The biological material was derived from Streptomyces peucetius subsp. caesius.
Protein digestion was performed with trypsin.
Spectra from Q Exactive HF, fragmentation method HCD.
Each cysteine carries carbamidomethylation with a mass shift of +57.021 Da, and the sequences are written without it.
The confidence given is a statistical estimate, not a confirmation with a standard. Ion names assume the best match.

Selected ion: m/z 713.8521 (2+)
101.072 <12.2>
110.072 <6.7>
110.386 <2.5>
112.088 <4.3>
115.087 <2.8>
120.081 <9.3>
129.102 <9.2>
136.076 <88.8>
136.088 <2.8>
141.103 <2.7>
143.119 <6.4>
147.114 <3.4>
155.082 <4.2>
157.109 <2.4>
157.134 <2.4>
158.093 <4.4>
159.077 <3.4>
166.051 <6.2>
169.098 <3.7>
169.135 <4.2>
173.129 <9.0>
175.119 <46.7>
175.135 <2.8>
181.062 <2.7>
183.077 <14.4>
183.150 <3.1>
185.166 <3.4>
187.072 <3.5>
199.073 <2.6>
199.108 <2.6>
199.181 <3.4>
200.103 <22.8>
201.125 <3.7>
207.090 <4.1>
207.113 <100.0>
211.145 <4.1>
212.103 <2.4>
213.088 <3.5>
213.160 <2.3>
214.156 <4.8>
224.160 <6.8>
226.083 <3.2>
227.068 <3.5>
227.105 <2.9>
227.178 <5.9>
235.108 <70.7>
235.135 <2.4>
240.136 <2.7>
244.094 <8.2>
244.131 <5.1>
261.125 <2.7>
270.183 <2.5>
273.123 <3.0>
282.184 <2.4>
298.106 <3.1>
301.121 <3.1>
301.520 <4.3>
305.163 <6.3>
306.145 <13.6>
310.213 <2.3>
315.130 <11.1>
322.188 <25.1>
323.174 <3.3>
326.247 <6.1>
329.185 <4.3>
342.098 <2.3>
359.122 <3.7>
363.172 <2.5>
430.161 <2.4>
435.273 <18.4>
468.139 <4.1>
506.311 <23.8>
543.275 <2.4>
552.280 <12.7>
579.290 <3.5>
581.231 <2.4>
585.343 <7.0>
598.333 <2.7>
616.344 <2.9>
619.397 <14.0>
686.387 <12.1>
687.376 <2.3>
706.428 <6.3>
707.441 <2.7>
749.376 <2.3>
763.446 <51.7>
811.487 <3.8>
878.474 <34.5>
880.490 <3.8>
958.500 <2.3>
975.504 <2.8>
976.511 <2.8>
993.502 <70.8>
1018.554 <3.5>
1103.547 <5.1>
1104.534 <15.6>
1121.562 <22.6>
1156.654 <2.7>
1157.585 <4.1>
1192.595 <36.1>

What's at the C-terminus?
R, arginine.

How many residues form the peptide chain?
Residues: 13.

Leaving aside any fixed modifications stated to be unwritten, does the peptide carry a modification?
The answer is no.

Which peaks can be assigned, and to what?
175.12 -> y1 +R, 322.19 -> y2 +F, 435.27 -> y3 +I, 506.31 -> y4 +A, 619.40 -> y5 +L, 706.43 -> y6 +S, 763.45 -> y7 +G, 878.47 -> y8 +D, 993.50 -> y9 +D, 1121.56 -> y10 +Q, 1192.60 -> y11 +A, 235.11 -> b2 +AY, 306.15 -> b3 +A, 157.11 -> y1-H2O, 158.09 -> y1-NH3, 305.16 -> y2-NH3, 1103.55 -> y10-H2O, 1104.53 -> y10-NH3, 552.28 -> y10-H2O(2+), 207.11 -> a2, 173.13 -> int(SL-CO), 200.10 -> int(AQ), 201.13 -> int(SL), 244.09 -> int(QD), 315.13 -> int(AQD), 329.19 -> int(GSLA), 359.12 -> int(QDD), 101.07 -> imm(Q), 112.09 -> imm(R-NH3), 120.08 -> imm(F), 136.08 -> imm(Y)

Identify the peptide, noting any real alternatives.
1) AYAQDDGSLAIFR, probability 99%

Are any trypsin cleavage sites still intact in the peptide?
None were missed.

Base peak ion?
Peak at m/z 207.113, assigned a2: the first 2 residues (AY), charge 1+, minus CO.